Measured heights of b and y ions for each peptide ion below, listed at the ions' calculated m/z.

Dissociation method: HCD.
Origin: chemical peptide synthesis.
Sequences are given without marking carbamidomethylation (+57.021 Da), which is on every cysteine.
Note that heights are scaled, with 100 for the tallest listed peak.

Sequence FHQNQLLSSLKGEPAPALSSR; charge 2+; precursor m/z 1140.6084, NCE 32
175.119	16	y1
262.151	7	y2
285.135	46	b2
349.183	17	y3
413.193	36	b3
462.267	9	y4
527.236	17	b4
533.304	4	y5
630.357	38	y6
655.295	31	b5
701.394	3	y7
768.379	40	b6
798.447	100	y8
881.463	31	b7
927.489	11	y9
934.515	11	y18(2+)
966.521	3	b18(2+)
968.495	11	b8
984.511	74	y10
998.545	28	y19(2+)
1053.553	4	b20(2+)
1055.527	7	b9
1067.074	17	y20(2+)
1112.606	38	y11
1168.611	12	b10
1225.690	20	y12
1296.706	14	b11
1312.722	28	y13
1399.754	54	y14
1482.770	22	b13
1512.838	36	y15
1625.922	21	y16
1650.860	7	b15
1753.981	5	y17
1868.024	11	y18

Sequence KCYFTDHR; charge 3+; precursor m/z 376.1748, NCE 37
156.593	8	y2(2+)
175.119	71	y1
214.106	2	y3(2+)
289.133	4	b2
312.178	100	y2
427.205	6	y3
452.196	4	b3
528.253	8	y4
675.321	8	y5

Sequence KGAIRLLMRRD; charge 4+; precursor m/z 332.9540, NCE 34
134.045	1	y1
223.627	1	y3(2+)
257.161	1	b3
289.147	1	y4(2+)
290.146	2	y2
295.190	1	b8(3+)
320.219	1	b6(2+)
320.524	1	y7(3+)
345.689	2	y5(2+)
347.223	1	b9(3+)
358.218	2	y8(3+)
381.897	5	y9(3+)
399.257	1	b10(3+)
400.905	100	y10(3+)
402.231	8	y6(2+)
446.247	1	y3

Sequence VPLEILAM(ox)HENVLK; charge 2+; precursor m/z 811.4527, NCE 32
147.113	50	y1
197.128	68	b2
260.197	47	y2
310.213	26	b3
359.265	12	y3
439.255	97	b4
473.308	26	y4
479.245	3	y8(2+)
552.339	41	b5
575.302	7	b10(2+)
592.329	9	y10(2+)
602.351	19	y5
632.324	58	b11(2+)
656.850	13	y11(2+)
665.423	12	b6
681.858	26	b12(2+)
736.460	8	b7
739.410	38	y6
761.919	100	y13(2+)
883.496	7	b8
886.445	22	y7
957.482	66	y8
1070.566	61	y9
1149.597	6	b10
1183.650	35	y10
1263.640	12	b11
1312.693	31	y11
1362.709	17	b12
1425.777	24	y12
1475.793	7	b13
1522.830	5	y13

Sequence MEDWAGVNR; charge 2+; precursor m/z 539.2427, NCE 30
175.119	9	y1
261.090	37	b2
289.162	7	y2
376.117	35	b3
388.230	5	y3
445.252	58	y4
516.289	77	y5
562.197	2	b4
633.234	4	b5
702.368	49	y6
817.395	100	y7
946.438	31	y8

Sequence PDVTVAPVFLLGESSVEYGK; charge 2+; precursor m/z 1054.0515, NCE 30
147.113	3	y1
204.134	10	y2
213.087	18	b2
312.155	26	b3
367.198	11	y3
413.203	42	b4
496.240	11	y4
512.271	22	b5
583.309	62	b6
682.341	5	y6
769.373	16	y7
898.415	7	y8
955.437	31	y9
1068.521	13	y10
1181.605	12	y11
1328.673	16	y12
1427.742	7	y13
1524.794	100	y14
1595.832	36	y15
1694.900	9	y16
1795.948	7	y17

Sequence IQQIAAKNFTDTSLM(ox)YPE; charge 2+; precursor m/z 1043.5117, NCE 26
242.150	10	b2
245.113	100	y2
370.208	12	b3
408.177	42	y3
483.293	5	b4
554.330	7	b5
555.212	8	y4
625.367	5	b6
666.351	3	b12(2+)
668.296	1	y5
709.867	6	b13(2+)
753.462	3	b7
766.409	5	b14(2+)
839.927	22	b15(2+)
867.505	3	b8
921.459	4	b16(2+)
1014.573	6	b9
1072.450	2	y9
1115.621	5	b10
1230.648	7	b11
1331.695	7	b12
1418.727	4	b13
1461.657	2	y12
1531.812	7	b14
1603.731	3	y14
1678.847	11	b15
1841.910	18	b16

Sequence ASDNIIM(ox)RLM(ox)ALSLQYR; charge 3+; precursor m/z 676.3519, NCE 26
159.076	5	b2
175.119	1	y1
274.103	2	b3
290.166	1	y4(2+)
338.182	1	y2
388.146	9	b4
390.224	1	y6(2+)
459.229	3	b8(2+)
466.241	3	y3
499.260	1	y8(2+)
501.230	11	b5
515.771	2	b9(2+)
555.802	1	y9(2+)
579.325	4	y4
589.289	4	b10(2+)
614.314	2	b6
624.807	5	b11(2+)
633.853	15	y10(2+)
666.357	16	y5
681.349	1	b12(2+)
707.371	34	y11(2+)
724.865	1	b13(2+)
761.350	1	b7
763.913	100	y12(2+)
779.441	6	y6
820.455	18	y13(2+)
850.478	11	y7
877.476	15	y14(2+)
917.451	1	b8
926.968	1	b16(2+)
934.990	16	y15(2+)
978.506	3	y16(2+)
997.514	5	y8
1030.535	2	b9
1110.598	1	y9
1177.570	1	b10
1248.608	1	b11

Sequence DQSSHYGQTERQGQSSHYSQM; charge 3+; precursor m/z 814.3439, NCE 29
244.093	44	b2
278.112	30	b5(2+)
278.117	30	y2
331.125	18	b3
365.149	33	y3
528.212	20	y4
555.216	22	b5
718.279	17	b6
752.303	13	y6
801.848	15	b14(2+)
845.364	18	b15(2+)
862.376	45	y15(2+)
888.880	30	b16(2+)
943.908	72	y16(2+)
957.410	100	b17(2+)
1012.437	30	y17(2+)
1038.941	52	b18(2+)
1055.953	30	y18(2+)
1082.457	33	b19(2+)
1099.469	48	y19(2+)

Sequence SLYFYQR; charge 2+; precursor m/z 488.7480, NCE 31
175.119	17	y1
201.123	29	b2
303.178	7	y2
364.187	4	b3
388.690	4	y5(2+)
466.241	38	y3
613.309	59	y4
776.373	100	y5
889.457	3	y6

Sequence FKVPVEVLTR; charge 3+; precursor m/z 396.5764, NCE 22
175.119	7	y1
195.129	11	y3(2+)
236.650	6	b4(2+)
244.663	16	y4(2+)
276.167	52	y2
276.171	52	b2
286.184	4	b5(2+)
309.184	2	y5(2+)
350.705	16	b6(2+)
375.239	12	b3
389.251	100	y3
400.239	6	b7(2+)
407.245	7	y7(2+)
456.779	5	y8(2+)
456.781	5	b8(2+)
472.292	30	b4
488.319	80	y4
520.827	4	y9(2+)
571.360	25	b5
617.362	58	y5
700.403	39	b6
716.430	2	y6
799.471	9	b7
813.483	3	y7

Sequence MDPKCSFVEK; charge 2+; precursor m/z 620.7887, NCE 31
147.113	7	y1
247.075	6	b2
276.155	5	y2
344.127	1	b3
375.224	2	y3
449.229	6	y7(2+)
483.215	1	b8(2+)
497.755	100	y8(2+)
522.292	2	y4
555.268	2	y9(2+)
609.324	4	y5
632.253	1	b5
769.355	23	y6
866.354	2	b7
897.450	7	y7
965.422	1	b8
994.503	12	y8
1094.464	1	b9
1109.530	2	y9

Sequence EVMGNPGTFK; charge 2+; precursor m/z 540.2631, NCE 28
147.113	57	y1
229.118	29	b2
294.181	12	y2
426.208	16	y8(2+)
452.250	5	y4
549.303	81	y5
663.346	14	y6
720.367	88	y7
851.408	100	y8